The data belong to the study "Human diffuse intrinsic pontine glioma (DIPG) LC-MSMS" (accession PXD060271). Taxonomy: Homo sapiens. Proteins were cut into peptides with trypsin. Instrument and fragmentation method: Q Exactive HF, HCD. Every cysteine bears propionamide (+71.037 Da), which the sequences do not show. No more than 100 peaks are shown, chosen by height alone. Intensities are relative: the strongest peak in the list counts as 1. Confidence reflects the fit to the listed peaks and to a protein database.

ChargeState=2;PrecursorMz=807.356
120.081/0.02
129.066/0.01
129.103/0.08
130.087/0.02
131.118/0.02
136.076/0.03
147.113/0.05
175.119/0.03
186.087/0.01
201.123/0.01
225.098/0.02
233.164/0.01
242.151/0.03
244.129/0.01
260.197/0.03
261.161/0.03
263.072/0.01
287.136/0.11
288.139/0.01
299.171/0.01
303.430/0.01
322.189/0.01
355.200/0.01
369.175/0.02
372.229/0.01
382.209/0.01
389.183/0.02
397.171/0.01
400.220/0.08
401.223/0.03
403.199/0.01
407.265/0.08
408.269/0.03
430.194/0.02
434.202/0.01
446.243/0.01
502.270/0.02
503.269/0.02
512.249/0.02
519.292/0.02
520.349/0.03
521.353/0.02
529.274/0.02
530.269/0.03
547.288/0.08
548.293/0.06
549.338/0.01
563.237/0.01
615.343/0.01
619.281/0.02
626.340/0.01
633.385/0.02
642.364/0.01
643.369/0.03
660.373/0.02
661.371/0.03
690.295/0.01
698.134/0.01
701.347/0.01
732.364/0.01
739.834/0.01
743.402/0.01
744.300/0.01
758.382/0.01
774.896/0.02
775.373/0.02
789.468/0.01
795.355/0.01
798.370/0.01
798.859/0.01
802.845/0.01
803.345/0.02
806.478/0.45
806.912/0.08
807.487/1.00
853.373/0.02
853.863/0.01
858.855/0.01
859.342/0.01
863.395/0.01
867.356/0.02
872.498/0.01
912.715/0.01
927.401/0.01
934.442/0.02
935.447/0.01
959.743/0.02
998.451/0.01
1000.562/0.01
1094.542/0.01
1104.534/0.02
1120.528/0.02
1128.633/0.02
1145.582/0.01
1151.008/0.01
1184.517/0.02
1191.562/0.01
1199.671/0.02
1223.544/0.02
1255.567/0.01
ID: DDKAWAM(+15.99)YVDNNR
How sure: 0.90
Formula: C68H100N20O24S
Theoretical neutral mass: 1612.6940 Da
Intensity explained: 6%
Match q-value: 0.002
Neutral mass: 1612.697 Da
Ion assignments: Y immonium (136.08); y1 (175.12); b4 (430.19); y10-H2O²⁺ (619.28); y7 (927.40); y8-CH4SO (934.44); y8-CH4SO iso1 (935.45); y9 (1184.52); y10-CH4SO (1191.56); y10 (1255.57)